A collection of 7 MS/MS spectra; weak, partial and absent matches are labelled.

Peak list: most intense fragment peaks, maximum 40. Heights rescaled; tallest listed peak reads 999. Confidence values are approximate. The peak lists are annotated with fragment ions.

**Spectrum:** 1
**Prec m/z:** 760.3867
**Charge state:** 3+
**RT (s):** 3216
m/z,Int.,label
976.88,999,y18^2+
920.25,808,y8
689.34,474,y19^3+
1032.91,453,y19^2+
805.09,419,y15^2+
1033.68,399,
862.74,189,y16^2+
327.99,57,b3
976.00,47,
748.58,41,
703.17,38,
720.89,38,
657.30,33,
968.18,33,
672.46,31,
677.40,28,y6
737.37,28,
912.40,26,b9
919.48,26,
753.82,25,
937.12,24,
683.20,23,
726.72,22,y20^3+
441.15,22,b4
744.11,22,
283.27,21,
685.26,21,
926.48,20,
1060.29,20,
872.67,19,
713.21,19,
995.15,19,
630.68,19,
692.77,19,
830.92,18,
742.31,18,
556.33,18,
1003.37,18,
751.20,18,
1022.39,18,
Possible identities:
* TLIIDDPSGNSFVENPHAPQK (0.99)
PTMs: none; Error: +6.7 ppm; Backbone bonds with an ion: 9 of 20; Protein's organism: Homo sapiens; Order not fixed by the main ion series: P7-G9, N10-V13, E14-N15, P16-K21

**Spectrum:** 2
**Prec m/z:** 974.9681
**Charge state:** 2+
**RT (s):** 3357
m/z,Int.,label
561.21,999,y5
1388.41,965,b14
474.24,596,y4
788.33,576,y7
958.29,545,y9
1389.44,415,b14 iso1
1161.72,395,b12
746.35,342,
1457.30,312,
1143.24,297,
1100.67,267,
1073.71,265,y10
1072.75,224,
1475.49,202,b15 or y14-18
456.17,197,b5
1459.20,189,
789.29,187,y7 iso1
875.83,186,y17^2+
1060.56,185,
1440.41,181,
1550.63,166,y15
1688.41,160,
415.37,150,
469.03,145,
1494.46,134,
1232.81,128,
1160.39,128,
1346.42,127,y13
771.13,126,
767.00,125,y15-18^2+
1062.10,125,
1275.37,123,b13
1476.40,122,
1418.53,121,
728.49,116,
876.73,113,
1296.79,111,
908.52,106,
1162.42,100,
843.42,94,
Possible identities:
* VVAEGFDSAN(+0.98)GINISPDDK (0.98)
PTMs: deamidation on N10; Error: +7.9 ppm; Backbone bonds with an ion: 10 of 18; Protein's organism: Homo sapiens; Order not fixed by the main ion series: A3-E4, D7-A9, G11-I12, P16-K19

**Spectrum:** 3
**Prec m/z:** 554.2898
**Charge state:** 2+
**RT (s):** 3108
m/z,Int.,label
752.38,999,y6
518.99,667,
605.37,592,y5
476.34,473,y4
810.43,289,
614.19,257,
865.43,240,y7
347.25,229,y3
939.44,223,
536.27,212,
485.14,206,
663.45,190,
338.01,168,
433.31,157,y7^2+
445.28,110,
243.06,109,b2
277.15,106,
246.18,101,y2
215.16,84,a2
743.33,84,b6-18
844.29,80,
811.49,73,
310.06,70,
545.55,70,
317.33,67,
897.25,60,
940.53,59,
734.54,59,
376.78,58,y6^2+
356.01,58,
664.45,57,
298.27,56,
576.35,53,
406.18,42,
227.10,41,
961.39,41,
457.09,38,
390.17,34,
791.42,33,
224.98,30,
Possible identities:
* ELIFEETAR (0.55)
* ELIFQ(+0.98)ETAR (0.35)
More than one sequence is compatible with the scan.

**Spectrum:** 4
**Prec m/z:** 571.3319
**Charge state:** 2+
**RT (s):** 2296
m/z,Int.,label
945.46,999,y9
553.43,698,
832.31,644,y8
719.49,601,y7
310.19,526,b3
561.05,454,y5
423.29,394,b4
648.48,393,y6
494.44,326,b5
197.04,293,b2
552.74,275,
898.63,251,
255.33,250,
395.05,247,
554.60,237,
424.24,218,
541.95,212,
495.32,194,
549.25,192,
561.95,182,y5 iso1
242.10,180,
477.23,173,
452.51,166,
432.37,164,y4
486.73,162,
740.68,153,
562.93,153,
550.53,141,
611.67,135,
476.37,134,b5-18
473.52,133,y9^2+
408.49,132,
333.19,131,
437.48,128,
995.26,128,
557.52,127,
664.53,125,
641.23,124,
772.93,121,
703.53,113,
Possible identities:
* PVIIASEGVEK (0.99)
PTMs: none; Error: +8.9 ppm; Backbone bonds with an ion: 6 of 10; Protein's organism: Homo sapiens; Order not fixed by the main ion series: P1-V2, G8-K11

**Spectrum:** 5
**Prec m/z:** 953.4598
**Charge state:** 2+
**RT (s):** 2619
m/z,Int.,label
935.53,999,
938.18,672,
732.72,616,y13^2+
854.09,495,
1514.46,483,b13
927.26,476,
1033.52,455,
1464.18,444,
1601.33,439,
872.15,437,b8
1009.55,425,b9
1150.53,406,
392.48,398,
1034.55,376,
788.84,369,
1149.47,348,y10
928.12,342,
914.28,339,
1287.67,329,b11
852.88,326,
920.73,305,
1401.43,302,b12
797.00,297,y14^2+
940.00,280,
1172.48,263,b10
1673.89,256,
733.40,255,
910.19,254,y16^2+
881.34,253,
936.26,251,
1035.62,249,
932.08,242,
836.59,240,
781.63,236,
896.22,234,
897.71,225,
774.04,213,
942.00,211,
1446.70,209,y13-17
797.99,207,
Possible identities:
* SLLEGQEDHYN(+0.98)NLSASK (0.60)
* SLLEGQEDHYNN(+0.98)LSASK (0.25)
Same sequence; the site is what is uncertain.
Protein's organism: Homo sapiens

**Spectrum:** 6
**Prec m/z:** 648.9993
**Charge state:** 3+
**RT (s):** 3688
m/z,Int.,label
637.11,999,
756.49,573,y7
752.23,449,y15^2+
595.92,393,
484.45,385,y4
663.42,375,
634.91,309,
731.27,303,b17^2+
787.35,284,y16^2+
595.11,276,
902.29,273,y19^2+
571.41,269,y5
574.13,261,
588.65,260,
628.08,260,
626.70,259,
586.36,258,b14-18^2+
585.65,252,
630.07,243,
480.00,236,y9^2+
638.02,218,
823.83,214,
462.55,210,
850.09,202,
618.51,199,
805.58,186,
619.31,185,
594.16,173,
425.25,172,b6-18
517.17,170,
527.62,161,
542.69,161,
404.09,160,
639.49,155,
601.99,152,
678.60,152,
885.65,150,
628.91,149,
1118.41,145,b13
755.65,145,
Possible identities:
* AASAAAVDAGMAMAGQSPVLR (0.90)
PTMs: none; Error: +10.5 ppm; Backbone bonds with an ion: 8 of 20; Protein's organism: Homo sapiens; Order not fixed by the main ion series: S3-A5, V7-A12, G15-Q16, P18-R21

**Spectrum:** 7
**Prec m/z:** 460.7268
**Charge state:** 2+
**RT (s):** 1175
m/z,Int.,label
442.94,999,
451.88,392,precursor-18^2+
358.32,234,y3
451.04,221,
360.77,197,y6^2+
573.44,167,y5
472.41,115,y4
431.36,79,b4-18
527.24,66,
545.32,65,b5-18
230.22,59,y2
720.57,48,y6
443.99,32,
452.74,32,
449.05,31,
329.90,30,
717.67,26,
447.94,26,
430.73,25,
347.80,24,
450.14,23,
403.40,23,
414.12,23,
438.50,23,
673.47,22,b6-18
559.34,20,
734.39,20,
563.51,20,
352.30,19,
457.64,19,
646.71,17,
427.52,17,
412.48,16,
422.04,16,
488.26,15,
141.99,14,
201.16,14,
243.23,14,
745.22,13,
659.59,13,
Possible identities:
* EAFTNKPN (0.99)
PTMs: none; Error: -1.0 ppm; Backbone bonds with an ion: 5 of 7; Protein's organism: Homo sapiens; Order not fixed by the main ion series: E1-A2, P7-N8

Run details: The sample analysed here came from Homo sapiens. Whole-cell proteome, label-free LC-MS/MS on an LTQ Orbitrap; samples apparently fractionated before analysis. Proteolytic enzyme: trypsin. The instrument was LTQ Orbitrap, and the fragmentation method was CID. Fragment tolerance: 0.5 m/z.